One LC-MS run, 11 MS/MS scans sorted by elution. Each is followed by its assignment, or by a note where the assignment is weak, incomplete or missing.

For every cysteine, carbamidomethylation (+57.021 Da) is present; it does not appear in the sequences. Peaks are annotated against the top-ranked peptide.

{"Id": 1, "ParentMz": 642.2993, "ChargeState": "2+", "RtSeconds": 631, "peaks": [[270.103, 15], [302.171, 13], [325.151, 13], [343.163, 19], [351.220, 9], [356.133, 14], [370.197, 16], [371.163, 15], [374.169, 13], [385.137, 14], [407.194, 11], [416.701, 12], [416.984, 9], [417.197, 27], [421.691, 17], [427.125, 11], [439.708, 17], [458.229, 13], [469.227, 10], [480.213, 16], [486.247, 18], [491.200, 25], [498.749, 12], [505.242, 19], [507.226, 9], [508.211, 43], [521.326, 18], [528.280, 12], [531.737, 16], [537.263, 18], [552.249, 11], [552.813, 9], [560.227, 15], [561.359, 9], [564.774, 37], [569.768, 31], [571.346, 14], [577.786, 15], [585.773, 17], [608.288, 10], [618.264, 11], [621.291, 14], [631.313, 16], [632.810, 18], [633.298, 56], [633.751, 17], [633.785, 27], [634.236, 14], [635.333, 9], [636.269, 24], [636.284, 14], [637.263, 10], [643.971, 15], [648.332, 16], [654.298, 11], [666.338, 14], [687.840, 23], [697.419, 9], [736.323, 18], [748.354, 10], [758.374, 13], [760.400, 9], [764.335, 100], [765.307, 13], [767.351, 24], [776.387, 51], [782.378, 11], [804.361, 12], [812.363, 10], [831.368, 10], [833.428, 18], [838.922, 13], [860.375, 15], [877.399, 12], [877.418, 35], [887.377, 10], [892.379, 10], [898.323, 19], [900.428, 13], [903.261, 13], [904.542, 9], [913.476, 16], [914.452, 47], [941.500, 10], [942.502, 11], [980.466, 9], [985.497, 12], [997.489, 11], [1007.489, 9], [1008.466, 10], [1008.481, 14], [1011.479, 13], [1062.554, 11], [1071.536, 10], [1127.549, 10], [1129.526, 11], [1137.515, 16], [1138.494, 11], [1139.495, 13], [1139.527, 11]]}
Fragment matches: 407.194 is y3 +MEK; 648.332 is y5 +QL; 776.387 is y6 +Q; 1071.536 is y9 +GTH; 564.774 is y10(2+) +G; 270.103 is b3 +(+26)-EGG; 371.163 is b4 +T; 508.211 is b5 +H; 636.269 is b6 +Q; 764.335 is b7 +Q; 877.418 is b8 +L; 1008.466 is b9 +M; 1137.515 is b10 +E; 631.313 is y5-17; 758.374 is y6-18; 997.489 is y8-17; 498.749 is y8-18(2+); 618.264 is b6-18; 860.375 is b8-17; 633.298 is precursor-18(2+); 633.785 is precursor-17(2+)
Interpretation: (+26)-EGGTHQQLMEK
Posterior probability: 90%
Next best: none close
Calculated monoisotopic mass: 1282.5976 Da; Protein's organism: Homo sapiens

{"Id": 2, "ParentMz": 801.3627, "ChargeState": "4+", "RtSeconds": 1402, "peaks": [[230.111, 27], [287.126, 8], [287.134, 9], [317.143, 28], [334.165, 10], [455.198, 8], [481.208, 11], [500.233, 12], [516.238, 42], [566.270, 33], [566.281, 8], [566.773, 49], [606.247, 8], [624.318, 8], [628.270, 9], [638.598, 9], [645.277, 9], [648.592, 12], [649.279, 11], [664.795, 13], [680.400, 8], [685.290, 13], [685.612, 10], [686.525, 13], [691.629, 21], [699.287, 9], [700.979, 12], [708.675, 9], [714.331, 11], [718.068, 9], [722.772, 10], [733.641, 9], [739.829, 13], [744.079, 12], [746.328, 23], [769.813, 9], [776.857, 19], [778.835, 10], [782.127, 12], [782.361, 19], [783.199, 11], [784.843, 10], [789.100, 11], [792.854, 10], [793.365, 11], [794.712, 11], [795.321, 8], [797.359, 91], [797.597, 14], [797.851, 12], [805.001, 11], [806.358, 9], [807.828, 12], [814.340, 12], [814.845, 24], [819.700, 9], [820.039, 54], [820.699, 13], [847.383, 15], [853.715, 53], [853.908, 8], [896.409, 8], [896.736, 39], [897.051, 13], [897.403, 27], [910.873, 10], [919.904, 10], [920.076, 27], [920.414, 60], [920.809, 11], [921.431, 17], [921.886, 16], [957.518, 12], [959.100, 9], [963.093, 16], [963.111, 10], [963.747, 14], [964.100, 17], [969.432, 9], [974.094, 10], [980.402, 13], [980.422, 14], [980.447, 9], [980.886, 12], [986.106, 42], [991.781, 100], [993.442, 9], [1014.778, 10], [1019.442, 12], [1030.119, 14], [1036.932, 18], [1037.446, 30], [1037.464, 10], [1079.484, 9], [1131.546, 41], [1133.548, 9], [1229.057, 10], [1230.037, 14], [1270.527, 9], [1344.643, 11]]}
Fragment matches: 1131.546 is y10; 566.281 is y10(2+); 1229.057 is y22(2+); 819.700 is y22(3+); 896.409 is y24(3+) +ET; 920.076 is y25(3+) +A; 991.781 is y27(3+) +SQ; 744.079 is y27(4+); 230.111 is b2 +TQ; 317.143 is b3 +S; 516.238 is b5 +QA; 645.277 is b6 +E; 746.328 is b7 +T; 1019.442 is b28(3+); 969.432 is b10-18; 287.134 is SQA internal; 920.414 is y25(3+) isotope
Interpretation: TQSQAETPSGDMHQHEGHIPNAVDSCLQK
Posterior probability: 55%
Next best: none of these (confidence 45%)

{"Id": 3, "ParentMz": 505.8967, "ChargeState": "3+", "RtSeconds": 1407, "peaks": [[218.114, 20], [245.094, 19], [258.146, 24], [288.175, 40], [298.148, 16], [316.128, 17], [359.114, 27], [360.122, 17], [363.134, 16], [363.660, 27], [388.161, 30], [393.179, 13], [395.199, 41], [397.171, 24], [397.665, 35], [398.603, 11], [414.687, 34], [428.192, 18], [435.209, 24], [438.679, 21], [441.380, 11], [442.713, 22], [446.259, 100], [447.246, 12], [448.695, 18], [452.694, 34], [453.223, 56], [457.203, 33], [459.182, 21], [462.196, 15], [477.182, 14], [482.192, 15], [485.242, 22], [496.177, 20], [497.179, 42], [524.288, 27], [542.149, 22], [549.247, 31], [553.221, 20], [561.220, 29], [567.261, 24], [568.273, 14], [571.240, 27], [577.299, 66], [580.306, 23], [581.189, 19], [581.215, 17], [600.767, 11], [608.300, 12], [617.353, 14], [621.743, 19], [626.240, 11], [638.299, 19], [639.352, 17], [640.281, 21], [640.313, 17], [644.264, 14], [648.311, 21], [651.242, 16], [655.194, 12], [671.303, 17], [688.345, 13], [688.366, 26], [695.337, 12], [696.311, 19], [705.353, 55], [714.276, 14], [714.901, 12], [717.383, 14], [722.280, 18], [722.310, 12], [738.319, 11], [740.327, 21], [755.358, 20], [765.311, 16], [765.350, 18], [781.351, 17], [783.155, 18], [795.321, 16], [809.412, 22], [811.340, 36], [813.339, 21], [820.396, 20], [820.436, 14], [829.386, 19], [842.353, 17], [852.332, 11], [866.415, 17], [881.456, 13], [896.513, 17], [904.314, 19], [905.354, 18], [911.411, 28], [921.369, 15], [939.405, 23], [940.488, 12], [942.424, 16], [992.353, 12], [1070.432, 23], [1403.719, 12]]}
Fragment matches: 446.259 is y4; 577.299 is y5 +M; 705.353 is y6 +Q; 820.396 is y7 +D; 600.767 is y10(2+) +HNE; 453.223 is b3 +W(ox)LH; 567.261 is b4 +N; 696.311 is b5 +E; 811.340 is b6 +D; 939.405 is b7 +Q; 1070.432 is b8 +M; 571.240 is b9(2+) +A; 258.146 is y2-18; 688.345 is y6-17; 648.311 is y11-18(2+); 435.209 is b3-18; 218.114 is b3-18(2+); 549.247 is b4-18; 397.171 is b6-18(2+); 397.665 is b6-17(2+); 921.369 is b7-18; 288.175 is a2; 496.177 is HNED internal
Interpretation: W(ox)LHNEDQMAVEK
Posterior probability: 75%
Next best: none of these (confidence 25%)

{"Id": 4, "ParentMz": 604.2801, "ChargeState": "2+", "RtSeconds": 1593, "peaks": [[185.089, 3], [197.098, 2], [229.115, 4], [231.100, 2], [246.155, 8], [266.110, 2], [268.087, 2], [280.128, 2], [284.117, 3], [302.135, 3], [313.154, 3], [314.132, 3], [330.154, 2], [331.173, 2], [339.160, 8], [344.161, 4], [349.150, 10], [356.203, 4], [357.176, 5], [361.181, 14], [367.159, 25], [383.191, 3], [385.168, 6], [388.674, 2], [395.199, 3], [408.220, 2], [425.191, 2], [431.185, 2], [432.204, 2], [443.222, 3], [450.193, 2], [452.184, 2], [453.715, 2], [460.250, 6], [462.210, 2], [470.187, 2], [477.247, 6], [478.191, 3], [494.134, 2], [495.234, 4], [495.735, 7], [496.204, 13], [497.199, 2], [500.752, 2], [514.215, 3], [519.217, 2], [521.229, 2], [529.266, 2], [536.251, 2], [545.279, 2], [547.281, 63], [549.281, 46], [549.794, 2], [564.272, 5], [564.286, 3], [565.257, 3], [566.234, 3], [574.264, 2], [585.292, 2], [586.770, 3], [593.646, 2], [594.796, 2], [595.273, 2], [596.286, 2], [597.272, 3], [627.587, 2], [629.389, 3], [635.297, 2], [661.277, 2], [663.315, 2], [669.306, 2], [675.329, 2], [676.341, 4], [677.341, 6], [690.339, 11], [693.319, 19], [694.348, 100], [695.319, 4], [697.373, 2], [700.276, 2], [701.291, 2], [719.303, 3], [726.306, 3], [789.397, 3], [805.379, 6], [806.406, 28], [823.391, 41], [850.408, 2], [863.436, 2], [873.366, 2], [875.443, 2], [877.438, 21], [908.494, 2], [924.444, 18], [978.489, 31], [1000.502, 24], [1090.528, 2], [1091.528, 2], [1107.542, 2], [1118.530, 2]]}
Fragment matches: 246.155 is y2 +AR; 361.181 is y3 +D; 460.250 is y4 +V; 547.281 is y5 +S; 694.348 is y6 +F; 823.391 is y7 +E; 924.444 is y8 +T; 385.168 is b4; 514.215 is b5 +E; 661.277 is b6 +F; 344.161 is y3-17; 443.222 is y4-17; 529.266 is y5-18; 676.341 is y6-18; 339.160 is y6-17(2+); 805.379 is y7-18; 453.715 is y8-18(2+); 495.234 is y9-18(2+); 495.735 is y9-17(2+); 266.110 is b3-18; 367.159 is b4-18; 496.204 is b5-18; 357.176 is a4; 595.273 is precursor-18(2+); 302.135 is SVD internal; 314.132 is T(-h2o)TE internal
Interpretation: EAT(-h2o)TEFSVDAR
Posterior probability: 60%
Next best: E(-h2o)ATTEFSVDAR (confidence 25%); none of these (confidence 15%)
The doubt is over which residue is modified.
Protein's organism: Homo sapiens

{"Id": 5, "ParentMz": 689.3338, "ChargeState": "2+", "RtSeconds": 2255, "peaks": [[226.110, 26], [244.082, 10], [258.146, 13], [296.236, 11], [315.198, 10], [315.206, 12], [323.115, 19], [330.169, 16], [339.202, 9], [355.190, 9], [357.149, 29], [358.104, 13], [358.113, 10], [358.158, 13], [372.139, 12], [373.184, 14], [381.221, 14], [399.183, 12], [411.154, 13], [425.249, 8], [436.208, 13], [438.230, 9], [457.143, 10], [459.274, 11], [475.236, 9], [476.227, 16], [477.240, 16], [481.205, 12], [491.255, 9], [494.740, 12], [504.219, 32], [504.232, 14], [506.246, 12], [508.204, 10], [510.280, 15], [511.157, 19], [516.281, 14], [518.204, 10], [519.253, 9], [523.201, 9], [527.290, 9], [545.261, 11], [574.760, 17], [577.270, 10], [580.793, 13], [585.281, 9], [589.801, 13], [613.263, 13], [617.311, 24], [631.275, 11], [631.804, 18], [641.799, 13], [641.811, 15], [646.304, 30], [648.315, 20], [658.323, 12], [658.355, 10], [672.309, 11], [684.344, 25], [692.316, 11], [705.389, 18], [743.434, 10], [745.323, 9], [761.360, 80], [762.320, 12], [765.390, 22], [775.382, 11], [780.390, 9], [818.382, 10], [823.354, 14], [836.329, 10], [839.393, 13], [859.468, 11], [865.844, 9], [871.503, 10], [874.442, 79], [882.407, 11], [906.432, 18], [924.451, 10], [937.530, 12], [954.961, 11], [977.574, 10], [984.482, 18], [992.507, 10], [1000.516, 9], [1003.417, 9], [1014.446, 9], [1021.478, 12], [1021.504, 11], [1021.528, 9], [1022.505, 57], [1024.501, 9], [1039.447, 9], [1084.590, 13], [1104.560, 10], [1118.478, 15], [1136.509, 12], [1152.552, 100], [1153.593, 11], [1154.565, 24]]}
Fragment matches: 315.206 is y3 +APK; 761.360 is y7; 874.442 is y8 +L; 1021.504 is y9 +F; 1152.552 is y10 +M; 504.232 is b4; 617.311 is b5 +L; 775.382 is b7 +AS; 425.249 is y4-18; 672.309 is y6-18; 631.804 is y11-18(2+)
Interpretation: PQMFLASCQAPK
Posterior probability: 99%
Next best: none close
Chemical formula: C60H96N16O17S2; Calculated monoisotopic mass: 1376.6581 Da; Protein's organism: Homo sapiens

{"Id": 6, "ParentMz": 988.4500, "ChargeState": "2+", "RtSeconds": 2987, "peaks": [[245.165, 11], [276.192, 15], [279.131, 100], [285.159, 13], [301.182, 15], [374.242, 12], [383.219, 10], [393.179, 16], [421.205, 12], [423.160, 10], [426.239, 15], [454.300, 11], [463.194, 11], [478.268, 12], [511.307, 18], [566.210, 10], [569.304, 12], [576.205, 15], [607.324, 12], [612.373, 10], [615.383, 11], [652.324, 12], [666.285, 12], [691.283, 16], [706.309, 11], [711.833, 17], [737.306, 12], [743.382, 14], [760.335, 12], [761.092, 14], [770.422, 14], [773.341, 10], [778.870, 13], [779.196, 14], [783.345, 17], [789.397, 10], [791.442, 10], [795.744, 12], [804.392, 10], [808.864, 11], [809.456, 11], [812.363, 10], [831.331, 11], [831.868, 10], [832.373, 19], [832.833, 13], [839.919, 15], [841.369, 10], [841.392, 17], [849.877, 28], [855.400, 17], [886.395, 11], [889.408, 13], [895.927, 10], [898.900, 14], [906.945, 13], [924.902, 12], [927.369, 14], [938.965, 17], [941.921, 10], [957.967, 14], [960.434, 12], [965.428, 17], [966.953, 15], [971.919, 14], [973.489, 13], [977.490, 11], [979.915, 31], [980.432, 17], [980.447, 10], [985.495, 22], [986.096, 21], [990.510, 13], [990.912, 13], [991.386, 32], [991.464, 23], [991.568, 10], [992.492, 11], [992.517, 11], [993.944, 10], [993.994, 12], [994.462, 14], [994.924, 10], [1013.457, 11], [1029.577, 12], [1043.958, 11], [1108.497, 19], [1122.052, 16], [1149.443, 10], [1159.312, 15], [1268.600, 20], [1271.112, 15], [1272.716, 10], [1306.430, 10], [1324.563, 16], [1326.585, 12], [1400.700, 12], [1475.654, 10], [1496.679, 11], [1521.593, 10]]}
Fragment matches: 279.131 is y2 +PY; 393.179 is y3 +N; 737.306 is y6 +EQS; 980.432 is y8 +DK; 1108.497 is y9 +Q; 1324.563 is y11 +SE; 374.242 is b3 +ILF; 652.324 is b5 +YD; 1496.679 is b12; 783.345 is b13-18(2+); 889.408 is b15-17(2+)
Interpretation: ILFYDSEQDKEQSNPY
Posterior probability: 99%
Next best: none close
Chemical formula: C88H126N20O32; Calculated monoisotopic mass: 1974.8847 Da; Protein's organism: Homo sapiens

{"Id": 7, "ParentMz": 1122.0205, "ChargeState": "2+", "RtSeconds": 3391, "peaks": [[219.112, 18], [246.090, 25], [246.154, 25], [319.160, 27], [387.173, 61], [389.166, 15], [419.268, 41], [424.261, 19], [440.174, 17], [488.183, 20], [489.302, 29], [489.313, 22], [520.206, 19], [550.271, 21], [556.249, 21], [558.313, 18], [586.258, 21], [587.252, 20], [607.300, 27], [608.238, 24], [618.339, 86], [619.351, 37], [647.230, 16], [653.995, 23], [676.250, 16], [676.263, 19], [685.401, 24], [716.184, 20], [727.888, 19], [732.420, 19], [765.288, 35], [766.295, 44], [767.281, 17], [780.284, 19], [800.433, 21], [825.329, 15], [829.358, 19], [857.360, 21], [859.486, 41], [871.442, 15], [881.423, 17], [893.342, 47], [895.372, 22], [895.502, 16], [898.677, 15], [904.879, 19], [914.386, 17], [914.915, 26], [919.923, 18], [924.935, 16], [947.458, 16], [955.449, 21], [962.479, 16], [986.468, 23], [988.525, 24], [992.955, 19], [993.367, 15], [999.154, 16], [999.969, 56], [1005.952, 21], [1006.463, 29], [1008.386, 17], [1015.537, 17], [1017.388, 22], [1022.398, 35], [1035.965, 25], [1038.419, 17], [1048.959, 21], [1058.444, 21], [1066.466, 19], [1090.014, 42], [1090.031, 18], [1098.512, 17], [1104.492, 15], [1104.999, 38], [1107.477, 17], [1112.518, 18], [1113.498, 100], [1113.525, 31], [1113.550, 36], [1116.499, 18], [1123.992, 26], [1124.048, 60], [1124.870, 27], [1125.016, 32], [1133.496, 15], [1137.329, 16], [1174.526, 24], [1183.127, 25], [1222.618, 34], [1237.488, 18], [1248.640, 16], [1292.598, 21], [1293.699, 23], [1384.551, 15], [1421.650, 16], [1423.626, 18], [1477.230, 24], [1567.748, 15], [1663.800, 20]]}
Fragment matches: 489.302 is y5; 618.339 is y6 +E; 859.486 is y8 +QI; 1222.618 is y11 +TDF; 919.923 is y17(2+); 955.449 is y18(2+) +A; 765.288 is b7; 893.342 is b8 +Q; 1237.488 is b12; 1384.551 is b13 +F; 387.173 is b4-18; 219.112 is a2; 1090.014 is precursor-64(2+); 1113.498 is precursor-17(2+)
Interpretation: M(ox)VSANMDQGATDFQIEAAISK
Posterior probability: 15%
Next best: MVSANM(ox)DQGATDFQIEAAISK (confidence 10%); none of these (confidence 75%)
The doubt is over which residue is modified.

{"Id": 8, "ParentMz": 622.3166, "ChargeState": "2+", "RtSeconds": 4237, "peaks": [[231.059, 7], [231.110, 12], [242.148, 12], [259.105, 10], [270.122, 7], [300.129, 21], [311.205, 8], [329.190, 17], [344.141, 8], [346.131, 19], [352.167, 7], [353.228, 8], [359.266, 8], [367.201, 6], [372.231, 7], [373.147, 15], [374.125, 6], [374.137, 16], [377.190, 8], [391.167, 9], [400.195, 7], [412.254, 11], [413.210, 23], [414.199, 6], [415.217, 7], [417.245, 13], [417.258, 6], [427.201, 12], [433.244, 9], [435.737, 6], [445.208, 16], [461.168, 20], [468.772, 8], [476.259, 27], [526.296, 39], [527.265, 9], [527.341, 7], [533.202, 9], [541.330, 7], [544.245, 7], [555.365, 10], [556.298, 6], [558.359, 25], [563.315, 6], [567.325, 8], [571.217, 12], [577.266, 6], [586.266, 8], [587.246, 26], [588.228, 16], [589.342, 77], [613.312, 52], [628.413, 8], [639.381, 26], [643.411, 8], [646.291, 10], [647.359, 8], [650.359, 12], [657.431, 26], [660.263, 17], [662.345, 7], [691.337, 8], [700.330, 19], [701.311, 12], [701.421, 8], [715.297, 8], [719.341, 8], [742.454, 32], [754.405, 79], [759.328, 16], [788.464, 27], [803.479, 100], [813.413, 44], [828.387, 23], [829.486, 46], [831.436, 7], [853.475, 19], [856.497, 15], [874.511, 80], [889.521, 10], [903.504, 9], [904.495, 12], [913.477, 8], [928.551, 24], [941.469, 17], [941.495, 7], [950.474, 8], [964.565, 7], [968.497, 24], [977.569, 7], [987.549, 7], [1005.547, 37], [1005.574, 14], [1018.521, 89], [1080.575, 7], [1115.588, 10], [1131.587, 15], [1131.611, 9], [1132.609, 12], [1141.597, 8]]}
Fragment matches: 300.129 is y3 +SGH; 413.210 is y4 +I; 526.296 is y5 +L; 639.381 is y6 +I; 754.405 is y7 +D; 853.475 is y8 +V; 968.497 is y9 +D; 1115.588 is y10 +F; 391.167 is b3 +QFD; 831.436 is b7; 259.105 is b2-17; 373.147 is b3-18; 374.137 is b3-17; 587.246 is b5-18; 588.228 is b5-17; 700.330 is b6-18; 701.311 is b6-17; 813.413 is b7-18; 613.312 is precursor-18(2+)
Interpretation: QFDVDILISGH
Posterior probability: 99%
Next best: none close
Chemical formula: C56H86N14O18; Calculated monoisotopic mass: 1242.6245 Da; Protein's organism: Homo sapiens

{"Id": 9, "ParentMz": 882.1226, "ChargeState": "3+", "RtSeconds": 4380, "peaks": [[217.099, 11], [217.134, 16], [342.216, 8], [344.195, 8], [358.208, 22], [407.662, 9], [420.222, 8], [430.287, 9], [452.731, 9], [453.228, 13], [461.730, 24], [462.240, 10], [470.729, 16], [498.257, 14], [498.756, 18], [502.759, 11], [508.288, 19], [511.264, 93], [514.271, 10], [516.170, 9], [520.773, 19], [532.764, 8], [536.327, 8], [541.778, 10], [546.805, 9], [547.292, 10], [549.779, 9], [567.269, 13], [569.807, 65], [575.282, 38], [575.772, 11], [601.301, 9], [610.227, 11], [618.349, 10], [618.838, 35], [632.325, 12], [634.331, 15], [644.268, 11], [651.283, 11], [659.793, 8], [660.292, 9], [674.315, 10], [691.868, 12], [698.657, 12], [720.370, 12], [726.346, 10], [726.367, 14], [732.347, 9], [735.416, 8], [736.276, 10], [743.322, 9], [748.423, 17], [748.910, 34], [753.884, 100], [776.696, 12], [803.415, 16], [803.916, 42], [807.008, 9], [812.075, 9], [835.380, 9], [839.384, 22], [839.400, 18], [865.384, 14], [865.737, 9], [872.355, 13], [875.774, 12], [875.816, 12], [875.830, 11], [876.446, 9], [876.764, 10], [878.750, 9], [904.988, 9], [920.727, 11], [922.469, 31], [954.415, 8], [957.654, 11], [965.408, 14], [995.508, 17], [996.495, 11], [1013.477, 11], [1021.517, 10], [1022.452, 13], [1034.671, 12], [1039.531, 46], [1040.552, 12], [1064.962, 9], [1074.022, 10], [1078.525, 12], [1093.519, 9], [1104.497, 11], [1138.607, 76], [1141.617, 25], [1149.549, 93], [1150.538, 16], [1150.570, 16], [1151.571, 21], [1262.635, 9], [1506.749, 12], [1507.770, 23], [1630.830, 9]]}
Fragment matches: 839.384 is y7; 1149.549 is y10 +PVN; 575.282 is y10(2+); 1262.635 is y11 +L; 1506.749 is y13 +PF; 753.884 is y13(2+); 803.415 is y14(2+) +V; 508.288 is b5; 420.222 is b8(2+) +TET; 1039.531 is b10 +TV; 1138.607 is b11 +V; 569.807 is b11(2+); 691.868 is b13(2+) +PF; 720.370 is b7-18; 922.469 is b9-18; 461.730 is b9-18(2+); 1021.517 is b10-18; 511.264 is b10-18(2+); 876.446 is precursor-17(3+); 344.195 is VPF internal
Interpretation: HSALVTETTVVPFLPVNPEYSSTR
Posterior probability: 90%
Next best: none close
Chemical formula: C119H186N30O38; Calculated monoisotopic mass: 2643.3544 Da; Protein's organism: Homo sapiens

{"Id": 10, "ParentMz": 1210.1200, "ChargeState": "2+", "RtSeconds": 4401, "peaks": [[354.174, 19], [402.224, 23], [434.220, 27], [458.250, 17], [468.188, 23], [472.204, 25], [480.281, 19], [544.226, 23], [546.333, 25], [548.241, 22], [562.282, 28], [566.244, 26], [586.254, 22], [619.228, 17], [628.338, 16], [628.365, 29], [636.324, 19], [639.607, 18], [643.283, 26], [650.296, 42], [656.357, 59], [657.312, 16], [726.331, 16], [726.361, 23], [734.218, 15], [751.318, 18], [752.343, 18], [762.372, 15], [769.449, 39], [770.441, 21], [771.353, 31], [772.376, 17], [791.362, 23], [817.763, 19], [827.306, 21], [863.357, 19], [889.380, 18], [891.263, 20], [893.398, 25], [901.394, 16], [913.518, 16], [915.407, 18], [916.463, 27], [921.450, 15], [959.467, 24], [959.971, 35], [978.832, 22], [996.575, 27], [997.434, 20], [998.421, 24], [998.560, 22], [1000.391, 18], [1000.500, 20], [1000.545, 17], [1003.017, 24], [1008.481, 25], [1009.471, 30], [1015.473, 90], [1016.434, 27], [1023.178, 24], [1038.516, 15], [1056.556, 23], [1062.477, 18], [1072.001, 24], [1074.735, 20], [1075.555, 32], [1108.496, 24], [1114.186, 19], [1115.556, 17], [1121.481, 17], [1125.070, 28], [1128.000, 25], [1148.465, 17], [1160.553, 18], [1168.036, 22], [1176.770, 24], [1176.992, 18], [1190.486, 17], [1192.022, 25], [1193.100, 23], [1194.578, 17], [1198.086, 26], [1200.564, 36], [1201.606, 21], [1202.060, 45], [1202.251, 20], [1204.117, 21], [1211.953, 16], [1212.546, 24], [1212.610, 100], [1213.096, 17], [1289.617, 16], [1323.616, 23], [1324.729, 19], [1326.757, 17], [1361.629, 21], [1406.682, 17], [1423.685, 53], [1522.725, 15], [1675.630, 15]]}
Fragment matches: 434.220 is y3 +QMR; 650.296 is y5 +SE; 921.450 is y8 +AVT; 1008.481 is y9 +S; 1423.685 is y13; 1125.070 is y21(2+); 656.357 is b7; 769.449 is b8 +I; 996.575 is b10 +QV; 1324.729 is b13 +TNL; 1406.682 is y13-17; 628.365 is a7; 1201.606 is precursor-17(2+)
Interpretation: GLTPTSVIQVTNLSSAVTSEQMR
Posterior probability: 70%
Next best: none of these (confidence 30%)

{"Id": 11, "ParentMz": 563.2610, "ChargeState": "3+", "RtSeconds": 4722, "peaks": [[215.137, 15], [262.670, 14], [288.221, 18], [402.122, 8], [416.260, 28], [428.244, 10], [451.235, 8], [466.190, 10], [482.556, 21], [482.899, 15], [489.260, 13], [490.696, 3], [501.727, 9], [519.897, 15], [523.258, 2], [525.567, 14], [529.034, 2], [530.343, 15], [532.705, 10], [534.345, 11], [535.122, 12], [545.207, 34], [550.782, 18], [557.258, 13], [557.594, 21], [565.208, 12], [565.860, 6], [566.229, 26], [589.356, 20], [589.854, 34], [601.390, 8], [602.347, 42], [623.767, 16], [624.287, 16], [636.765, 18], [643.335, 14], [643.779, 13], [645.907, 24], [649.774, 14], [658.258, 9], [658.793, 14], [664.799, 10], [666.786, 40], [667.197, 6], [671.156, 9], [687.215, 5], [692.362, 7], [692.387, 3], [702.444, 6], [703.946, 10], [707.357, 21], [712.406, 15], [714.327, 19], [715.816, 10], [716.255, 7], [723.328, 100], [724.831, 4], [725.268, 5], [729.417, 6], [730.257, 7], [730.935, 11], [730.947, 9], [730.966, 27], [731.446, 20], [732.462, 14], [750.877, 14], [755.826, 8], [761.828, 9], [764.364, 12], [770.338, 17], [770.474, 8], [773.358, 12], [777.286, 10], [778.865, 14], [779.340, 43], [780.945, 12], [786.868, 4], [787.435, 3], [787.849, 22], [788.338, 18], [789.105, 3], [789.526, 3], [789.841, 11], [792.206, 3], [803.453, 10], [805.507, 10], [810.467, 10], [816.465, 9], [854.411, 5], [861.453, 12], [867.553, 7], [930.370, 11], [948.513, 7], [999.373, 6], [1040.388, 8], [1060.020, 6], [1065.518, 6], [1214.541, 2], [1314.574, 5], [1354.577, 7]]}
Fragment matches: 416.260 is y4; 729.417 is y7 +EAI; 816.465 is y8 +S; 666.786 is y12(2+); 723.328 is y13(2+) +I; 482.556 is y13(3+); 787.849 is y14(2+) +E; 525.567 is y14(3+); 725.268 is b6; 712.406 is y7-17; 1314.574 is y12-18; 714.327 is y13-18(2+); 779.340 is y14-17(2+); 215.137 is a2; 557.258 is precursor-18(3+); 557.594 is precursor-17(3+)
Interpretation: LEISDEFSEAIGALR with a calcium ion in place of two protons (+37.947 Da); the site is not settled
Posterior probability: 90%
Next best: none close
Protein's organism: Homo sapiens

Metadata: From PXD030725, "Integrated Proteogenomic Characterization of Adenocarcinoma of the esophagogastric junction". This sample is of Homo sapiens origin. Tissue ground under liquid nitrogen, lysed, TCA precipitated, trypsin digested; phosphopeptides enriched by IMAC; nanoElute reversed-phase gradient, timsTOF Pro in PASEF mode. Sample details: material: esophagogastric junction tissue. Protein cleavage by trypsin.